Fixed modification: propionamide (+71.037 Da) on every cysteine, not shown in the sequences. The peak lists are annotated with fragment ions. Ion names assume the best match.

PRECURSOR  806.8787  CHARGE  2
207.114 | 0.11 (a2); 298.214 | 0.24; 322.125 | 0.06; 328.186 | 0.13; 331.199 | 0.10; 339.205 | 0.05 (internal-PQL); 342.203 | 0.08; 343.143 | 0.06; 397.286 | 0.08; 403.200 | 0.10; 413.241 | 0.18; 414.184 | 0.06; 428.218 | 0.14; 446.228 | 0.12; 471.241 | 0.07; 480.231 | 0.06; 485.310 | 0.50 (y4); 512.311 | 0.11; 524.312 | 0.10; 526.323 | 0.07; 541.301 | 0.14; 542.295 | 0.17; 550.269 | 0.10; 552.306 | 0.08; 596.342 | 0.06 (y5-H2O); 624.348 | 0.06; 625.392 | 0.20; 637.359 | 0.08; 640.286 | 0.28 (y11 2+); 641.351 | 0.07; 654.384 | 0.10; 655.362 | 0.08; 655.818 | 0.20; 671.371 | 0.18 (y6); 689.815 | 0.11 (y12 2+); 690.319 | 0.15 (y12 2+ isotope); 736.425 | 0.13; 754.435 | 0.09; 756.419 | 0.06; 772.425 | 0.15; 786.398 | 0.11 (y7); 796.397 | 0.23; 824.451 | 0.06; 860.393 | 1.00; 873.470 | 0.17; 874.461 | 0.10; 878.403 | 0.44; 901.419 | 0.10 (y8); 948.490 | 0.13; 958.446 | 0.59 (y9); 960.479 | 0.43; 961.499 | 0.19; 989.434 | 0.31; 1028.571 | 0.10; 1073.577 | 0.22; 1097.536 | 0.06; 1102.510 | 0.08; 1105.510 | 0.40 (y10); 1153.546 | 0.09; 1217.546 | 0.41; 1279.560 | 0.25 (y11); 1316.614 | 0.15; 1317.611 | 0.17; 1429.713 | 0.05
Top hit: SFVCFGDDGEPQLK [0.99]
Precursor error: +11.7 ppm | Bond coverage: 8 of 13 | Precursor neutral mass: 1611.743 Da
Probable second peptide in the scan: LLDAQLSTGGIVDPSK, 2+, precursor 807.45. Ions: y3 331.199; b3 342.203; b4 413.241; b5 541.301; b6 654.384; y9 873.470; y11 1073.577

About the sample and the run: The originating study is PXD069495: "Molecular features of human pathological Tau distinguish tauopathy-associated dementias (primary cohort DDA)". The sample analysed here came from Homo sapiens. Experimental condition: material: cerebral cortex; clinical group: chronic traumatic encephalopathy; extract: sarkosyl-insoluble fraction. Enzyme: trypsin. The peptides were measured on timsTOF Pro.